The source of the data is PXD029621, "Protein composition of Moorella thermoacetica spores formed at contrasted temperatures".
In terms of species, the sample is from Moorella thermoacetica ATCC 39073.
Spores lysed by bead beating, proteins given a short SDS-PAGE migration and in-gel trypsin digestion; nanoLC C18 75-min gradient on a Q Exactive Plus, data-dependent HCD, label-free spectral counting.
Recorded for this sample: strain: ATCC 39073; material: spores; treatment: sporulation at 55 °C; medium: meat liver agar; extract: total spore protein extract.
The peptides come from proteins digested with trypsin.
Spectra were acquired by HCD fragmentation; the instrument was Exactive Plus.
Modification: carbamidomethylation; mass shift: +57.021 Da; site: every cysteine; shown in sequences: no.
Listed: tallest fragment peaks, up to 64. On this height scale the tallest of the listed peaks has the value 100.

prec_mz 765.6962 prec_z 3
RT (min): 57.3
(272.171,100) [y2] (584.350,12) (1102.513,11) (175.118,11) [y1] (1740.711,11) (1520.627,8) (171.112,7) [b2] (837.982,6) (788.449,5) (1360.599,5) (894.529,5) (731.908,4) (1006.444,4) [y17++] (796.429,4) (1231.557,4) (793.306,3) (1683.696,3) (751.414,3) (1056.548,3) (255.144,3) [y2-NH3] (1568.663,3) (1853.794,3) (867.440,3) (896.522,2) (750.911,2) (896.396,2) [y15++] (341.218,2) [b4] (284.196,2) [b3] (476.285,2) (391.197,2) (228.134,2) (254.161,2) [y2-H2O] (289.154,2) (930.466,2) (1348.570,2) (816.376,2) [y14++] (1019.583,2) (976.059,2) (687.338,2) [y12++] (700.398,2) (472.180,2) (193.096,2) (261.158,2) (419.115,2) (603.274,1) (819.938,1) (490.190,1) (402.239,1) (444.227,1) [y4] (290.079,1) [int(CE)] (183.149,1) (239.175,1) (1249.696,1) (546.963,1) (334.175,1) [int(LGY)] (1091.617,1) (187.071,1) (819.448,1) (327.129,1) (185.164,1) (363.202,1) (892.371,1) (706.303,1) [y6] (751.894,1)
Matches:
1) GILGYCEEPLVSRDFN[Deamidated]GDPR - 95%
Mods: deamidation on N16
Chemical formula: C99H151N27O34S
Matched intensity: 50%
Bond coverage: 10 of 19